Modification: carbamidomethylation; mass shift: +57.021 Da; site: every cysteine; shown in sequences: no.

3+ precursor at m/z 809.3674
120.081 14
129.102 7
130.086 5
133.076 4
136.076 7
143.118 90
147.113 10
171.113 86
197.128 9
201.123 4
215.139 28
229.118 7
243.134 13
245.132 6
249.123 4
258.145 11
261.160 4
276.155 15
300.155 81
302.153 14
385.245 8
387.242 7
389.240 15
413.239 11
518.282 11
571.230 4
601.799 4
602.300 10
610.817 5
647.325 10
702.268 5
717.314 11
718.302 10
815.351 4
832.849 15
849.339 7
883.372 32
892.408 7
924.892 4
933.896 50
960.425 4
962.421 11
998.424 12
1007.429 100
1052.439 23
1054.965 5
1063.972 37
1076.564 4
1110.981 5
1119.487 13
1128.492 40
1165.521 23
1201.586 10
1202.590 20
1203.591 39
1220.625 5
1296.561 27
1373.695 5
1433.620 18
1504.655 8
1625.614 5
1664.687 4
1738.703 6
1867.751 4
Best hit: AVEIFTTCAHMICNMEELEK
Reliability: near certain, 99%
Alternatives: none close
Calculated mass: 2425.0786 Da
Precursor mass error: +0.7 ppm
Intensity explained: 81%
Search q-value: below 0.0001
Fragment annotation:
120.081 → imm F
129.102 → y_1-H2O
130.086 → y_1-NH3
143.118 → a_2
147.113 → y_1
171.113 → b_2
201.123 → int VE-CO
215.139 → int EI-CO
229.118 → int VE
243.134 → int EI
245.132 → int MI
249.123 → int FT
258.145 → y_2-H2O
261.160 → int IF
276.155 → y_2
300.155 → b_3
385.245 → a_4
389.240 → y_3
413.239 → b_4
518.282 → y_4
647.325 → y_5
717.314 → y_11 2+
832.849 → y_13 2+
883.372 → y_14 2+
892.408 → y_7
924.892 → y_15-H2O 2+
933.896 → y_15 2+
998.424 → y_16-H2O 2+
1007.429 → y_16 2+
1052.439 → y_8
1054.965 → y_17-H2O 2+
1063.972 → y_17 2+
1119.487 → y_18-H2O 2+
1128.492 → y_18 2+
1165.521 → y_9
1296.561 → y_10
1433.620 → y_11
1504.655 → y_12
1664.687 → y_13

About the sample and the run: Organism of origin: Homo sapiens. Experimental condition: strain: U2OS; material: cells; genotype: overexpression of TMEM55B-GFP; extract: GFP immunoprecipitation, gel bands. The peptides result from digestion with trypsin. These are HCD spectra acquired on Orbitrap Fusion Lumos.